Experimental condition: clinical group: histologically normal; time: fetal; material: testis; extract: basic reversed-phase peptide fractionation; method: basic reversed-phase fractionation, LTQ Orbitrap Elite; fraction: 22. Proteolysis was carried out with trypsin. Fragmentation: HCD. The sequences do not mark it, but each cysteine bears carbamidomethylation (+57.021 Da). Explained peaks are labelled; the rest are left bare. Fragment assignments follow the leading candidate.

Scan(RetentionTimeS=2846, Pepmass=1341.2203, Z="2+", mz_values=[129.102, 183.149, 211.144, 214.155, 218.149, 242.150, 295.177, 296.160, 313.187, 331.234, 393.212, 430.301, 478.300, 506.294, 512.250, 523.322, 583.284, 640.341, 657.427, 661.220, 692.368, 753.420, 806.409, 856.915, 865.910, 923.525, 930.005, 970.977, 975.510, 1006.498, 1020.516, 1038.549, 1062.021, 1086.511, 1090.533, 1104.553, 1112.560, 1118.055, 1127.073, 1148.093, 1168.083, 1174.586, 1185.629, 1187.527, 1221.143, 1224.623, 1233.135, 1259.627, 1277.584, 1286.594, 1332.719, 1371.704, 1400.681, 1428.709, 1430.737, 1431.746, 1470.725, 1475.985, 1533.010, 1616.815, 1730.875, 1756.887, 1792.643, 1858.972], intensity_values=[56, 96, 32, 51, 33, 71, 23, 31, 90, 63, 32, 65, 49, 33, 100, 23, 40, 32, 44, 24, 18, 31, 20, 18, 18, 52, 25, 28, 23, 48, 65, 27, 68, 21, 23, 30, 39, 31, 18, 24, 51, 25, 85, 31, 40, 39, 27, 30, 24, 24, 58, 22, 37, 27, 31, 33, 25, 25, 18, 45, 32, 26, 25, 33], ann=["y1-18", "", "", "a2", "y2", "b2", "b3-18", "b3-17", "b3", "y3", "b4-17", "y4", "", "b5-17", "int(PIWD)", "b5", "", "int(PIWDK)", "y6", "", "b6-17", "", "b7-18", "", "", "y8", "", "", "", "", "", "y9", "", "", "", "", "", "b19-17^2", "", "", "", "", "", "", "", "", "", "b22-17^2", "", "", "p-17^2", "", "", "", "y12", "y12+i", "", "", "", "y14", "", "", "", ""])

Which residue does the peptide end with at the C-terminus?
K, that is, lysine.

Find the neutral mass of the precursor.
2680.426 Da = 2 × (m/z − 1.00728).

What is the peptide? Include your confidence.
* QLAPIWDKLGETYKDHENIVIAK (0.99)